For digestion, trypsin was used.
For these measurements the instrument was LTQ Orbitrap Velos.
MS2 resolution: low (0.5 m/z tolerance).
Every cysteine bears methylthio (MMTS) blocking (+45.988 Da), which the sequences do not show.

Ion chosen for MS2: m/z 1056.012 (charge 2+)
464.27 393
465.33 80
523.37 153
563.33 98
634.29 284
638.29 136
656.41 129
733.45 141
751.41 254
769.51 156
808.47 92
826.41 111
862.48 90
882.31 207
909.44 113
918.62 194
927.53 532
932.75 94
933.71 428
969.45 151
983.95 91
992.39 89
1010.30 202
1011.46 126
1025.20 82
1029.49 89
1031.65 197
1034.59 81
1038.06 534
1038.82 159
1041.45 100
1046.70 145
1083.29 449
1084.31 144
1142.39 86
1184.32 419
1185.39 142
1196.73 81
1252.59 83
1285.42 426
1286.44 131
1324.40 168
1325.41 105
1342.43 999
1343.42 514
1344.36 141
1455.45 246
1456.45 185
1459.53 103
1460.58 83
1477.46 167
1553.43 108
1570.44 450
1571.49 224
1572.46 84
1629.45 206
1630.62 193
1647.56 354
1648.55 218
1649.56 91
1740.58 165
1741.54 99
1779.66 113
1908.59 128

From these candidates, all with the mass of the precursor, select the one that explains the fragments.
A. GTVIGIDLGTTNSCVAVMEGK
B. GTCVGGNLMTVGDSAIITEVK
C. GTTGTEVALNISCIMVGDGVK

Answer: A

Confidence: 99%
Fragment annotation: 1342.43: y13, 927.53: y18²⁺ or b10, 1343.42: y13 isotope, 1570.44: y15, 1083.29: y10, 1285.42: y12, 1184.32: y11, 464.27: y4, 1647.56: b17, 634.29: y6, 751.41: b8-H2O, 1455.45: y14, 1571.49: y15 isotope, 1648.55: b17 isotope, 882.31: y8, 1010.30: b11-H2O, 1456.45: y14 isotope, 1324.40: y13-H2O, 1477.46: b15, 1740.58: y17, 769.51: b8, 523.37: b6-H2O, 969.45: y9, 1046.70: precursor-H2O²⁺, 1084.31: y10 isotope, 1185.39: y11 isotope, 733.45: y7, 638.29: b7-H2O, 1286.44: y12 isotope, 656.41: b7, 1011.46: b11-H2O isotope, 909.44: b10-H2O, 826.41: b9, 1553.43: y15-NH3, 1325.41: y13-H2O isotope, 1459.53: b15-H2O, 1741.54: y17 isotope, 563.33: y5, 808.47: b9-H2O, 1142.39: b12, 1460.58: b15-H2O isotope, 465.33: y4 isotope